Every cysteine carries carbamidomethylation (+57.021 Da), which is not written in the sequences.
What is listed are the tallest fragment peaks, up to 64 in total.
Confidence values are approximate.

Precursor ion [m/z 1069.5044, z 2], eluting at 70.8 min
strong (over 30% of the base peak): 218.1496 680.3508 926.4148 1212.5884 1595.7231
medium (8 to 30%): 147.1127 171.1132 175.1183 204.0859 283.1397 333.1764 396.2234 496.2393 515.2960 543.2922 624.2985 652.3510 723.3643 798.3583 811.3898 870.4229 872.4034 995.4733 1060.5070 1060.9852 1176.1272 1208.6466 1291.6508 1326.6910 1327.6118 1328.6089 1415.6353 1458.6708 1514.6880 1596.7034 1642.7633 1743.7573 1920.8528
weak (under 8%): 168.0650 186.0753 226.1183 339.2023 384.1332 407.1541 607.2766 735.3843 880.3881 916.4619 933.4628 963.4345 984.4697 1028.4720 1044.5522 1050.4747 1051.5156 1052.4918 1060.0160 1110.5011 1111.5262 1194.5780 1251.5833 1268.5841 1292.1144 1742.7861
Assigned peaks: {"y1 +K": 147.1127, "y2 +A": 218.1496, "y3 +D": 333.1764, "y4 +Y": 496.2393, "y5 +Q": 624.2985, "y6 +V": 723.3643, "y11": 1212.5884, "y12 +D": 1327.6118, "y14 +HM": 1595.7231, "y14 2+": 798.3583, "y15 +F": 1742.7861, "b3 +GPQ": 283.1397, "b4 +L": 396.2234, "b5 +F": 543.2922, "b6 +H": 680.3508, "b7 +M": 811.3898, "b8 +D": 926.4148, "b10 +PS": 1110.5011, "b13 +GTF": 1415.6353, "b15 +VQ": 1642.7633, "b17 +YD": 1920.8528, "y5-NH3": 607.2766, "y11-H2O": 1194.5780, "a5": 515.2960, "a6": 652.3510, "precursor-H2O 2+": 1060.5070, "precursor-NH3 2+": 1060.9852, "PQ internal": 226.1183, "PQL internal": 339.2023, "HMD internal": 384.1332, "QYD internal": 407.1541, "y12 13C": 1328.6089}
Plausible peptides:
1. GPQLFHMDPSGTFVQYDAK (99%)
Elemental formula: C97H140N24O29S; Calculated monoisotopic mass: 2136.9939 Da; Precursor error: +0.2 ppm; Intensity explained: 67%; Backbone bonds with an ion: 13 of 18; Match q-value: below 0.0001; Source protein: Proteasome subunit alpha type (100114609, A0A7M7QGY6); Location: 150-168

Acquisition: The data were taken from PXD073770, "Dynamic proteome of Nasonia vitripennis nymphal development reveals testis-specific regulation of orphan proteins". The sample comes from Nasonia vitripennis. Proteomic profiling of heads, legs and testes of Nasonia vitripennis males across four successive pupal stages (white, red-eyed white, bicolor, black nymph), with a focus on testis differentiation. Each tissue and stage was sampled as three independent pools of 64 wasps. The proteins underwent trypsin digestion. The measurements were made on Q Exactive HF.